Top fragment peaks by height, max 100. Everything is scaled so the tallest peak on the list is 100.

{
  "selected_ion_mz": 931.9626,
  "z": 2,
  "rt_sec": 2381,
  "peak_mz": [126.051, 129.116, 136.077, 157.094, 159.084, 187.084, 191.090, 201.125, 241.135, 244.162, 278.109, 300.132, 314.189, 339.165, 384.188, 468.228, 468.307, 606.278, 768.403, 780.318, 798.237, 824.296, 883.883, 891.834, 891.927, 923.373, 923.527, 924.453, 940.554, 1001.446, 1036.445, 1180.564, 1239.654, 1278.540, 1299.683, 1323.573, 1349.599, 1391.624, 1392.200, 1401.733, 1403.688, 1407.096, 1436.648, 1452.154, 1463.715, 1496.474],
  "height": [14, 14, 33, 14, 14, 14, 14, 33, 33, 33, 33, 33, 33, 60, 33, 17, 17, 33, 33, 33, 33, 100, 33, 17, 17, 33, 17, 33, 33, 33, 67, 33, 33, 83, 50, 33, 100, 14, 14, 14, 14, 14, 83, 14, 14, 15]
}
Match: LISLSAQNLVDCSNEEK 90%
Modified residues: none; Molecular formula: C77H131N21O30S; Matched intensity: 39%; Bond coverage: 7 of 16; Protein: Cathepsin S (Ctss, O70370); Observed mass: 1861.911 Da; Order not fixed by the main ion series: L1-L4, Q7-N8, D11-C12, S13-K17
Marked peaks:
| m/z | ion |
|---|---|
| 606.28 | y5 |
| 824.30 | y7 |
| 923.37 | y8 |
| 1036.45 | y9 |
| 1278.54 | y11 |
| 1349.60 | y12 |
| 1436.65 | y13 |
| 940.55 | b9 |
| 923.53 | b9-NH3 |
| 1239.65 | b12-H2O |

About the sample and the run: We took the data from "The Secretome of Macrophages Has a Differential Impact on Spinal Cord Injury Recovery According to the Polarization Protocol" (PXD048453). The biological source of the sample is Mus musculus. Proteins were subjected to digestion with trypsin. Analysis was carried out on TripleTOF 6600.